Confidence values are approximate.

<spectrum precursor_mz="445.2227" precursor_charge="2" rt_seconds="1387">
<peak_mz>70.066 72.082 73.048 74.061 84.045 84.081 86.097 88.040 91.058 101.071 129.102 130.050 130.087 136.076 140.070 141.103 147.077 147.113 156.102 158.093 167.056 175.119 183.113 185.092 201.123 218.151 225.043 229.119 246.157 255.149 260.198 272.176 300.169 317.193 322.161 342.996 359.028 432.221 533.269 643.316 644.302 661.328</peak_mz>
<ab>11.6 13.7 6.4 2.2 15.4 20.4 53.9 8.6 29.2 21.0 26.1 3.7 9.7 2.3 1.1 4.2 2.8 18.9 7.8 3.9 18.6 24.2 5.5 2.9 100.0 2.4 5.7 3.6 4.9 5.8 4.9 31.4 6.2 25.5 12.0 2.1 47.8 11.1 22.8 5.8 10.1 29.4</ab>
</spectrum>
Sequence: DIQTDAAR (very high, 99%)
Modified residues: none
Chemical formula: C35H60N12O15
Calculated monoisotopic mass: 888.4301 Da
Mass error: +0.8 ppm
Explained intensity: 56%
Cleavages seen: 6 of 7
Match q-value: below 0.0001
Marked peaks:
ion	m/z
T immonium	74.061
Q-NH3 immonium	84.045
L/I immonium	86.097
a1	88.040
Q immonium	101.071
y1-NH3	158.093
y1	175.119
a2	201.123
b2	229.119
y2	246.157
y3-NH3	300.169
y3	317.193
y6-H2O++	322.161
y4	432.221
y5	533.269
y6-H2O	643.316
y6-NH3	644.302
y6	661.328

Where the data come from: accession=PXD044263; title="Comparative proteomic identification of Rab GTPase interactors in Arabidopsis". The sample originates from Arabidopsis thaliana. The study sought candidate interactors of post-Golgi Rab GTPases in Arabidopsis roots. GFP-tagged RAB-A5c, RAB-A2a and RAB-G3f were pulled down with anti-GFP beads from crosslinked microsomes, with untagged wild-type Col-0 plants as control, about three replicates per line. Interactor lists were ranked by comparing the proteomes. Conditions of this sample: strain: Col-0; material: roots; treatment: naphthyl acetic acid; dose: 5 µM; time: 3 days after treatment (17 days growth); medium: 0.3x Murashige and Skoog, 1% sucrose, liquid; extract: anti-GFP co-immunoprecipitation of crosslinked microsomes. The enzyme used for digestion was trypsin. The instrument was Q Exactive.